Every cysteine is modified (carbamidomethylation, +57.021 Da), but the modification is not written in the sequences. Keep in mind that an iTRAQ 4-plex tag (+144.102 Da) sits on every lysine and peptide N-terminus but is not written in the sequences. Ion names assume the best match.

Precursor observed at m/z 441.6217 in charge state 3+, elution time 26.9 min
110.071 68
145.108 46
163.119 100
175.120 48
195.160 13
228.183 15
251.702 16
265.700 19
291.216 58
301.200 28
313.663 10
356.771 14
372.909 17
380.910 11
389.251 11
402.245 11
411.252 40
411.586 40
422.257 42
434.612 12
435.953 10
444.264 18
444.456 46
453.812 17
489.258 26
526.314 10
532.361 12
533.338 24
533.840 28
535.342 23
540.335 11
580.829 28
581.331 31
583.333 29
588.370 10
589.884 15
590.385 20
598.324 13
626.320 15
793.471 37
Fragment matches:
175.120: y1
389.251: y3
526.314: y4
583.333: y5
793.471: y7
533.338: y8++
265.700: b2++
435.953: precursor-NH3+++
110.071: immonium H
145.108: tag ion
533.840: y8++ M+1
Likeliest peptide: IKPLGHTLR
ID confidence: firm, 99%
Other candidates: -
Molecular formula: C55[13C]6H107N17[15N]2O13 | Precursor error: -0.4 ppm | Bond coverage: 6 of 8 | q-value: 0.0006 | Precursor neutral mass: 1321.843 Da

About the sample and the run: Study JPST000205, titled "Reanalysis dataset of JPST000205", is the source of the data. The origin of the sample is Homo sapiens. Quantitative proteomics comparing a metastatic clone of the colorectal cancer cell line HCT116 with its non-metastatic parent clone. Samples were iTRAQ 4-plex labelled (metastatic: 116/117. Recorded for this sample: strain: HCT116; material: cells; health: colorectal cancer; itraq mix: metastatic clone (116, 117) vs non-metastatic parent clone (114, 115). Peptides were generated by digestion with trypsin. MS instrument: LTQ Orbitrap Velos.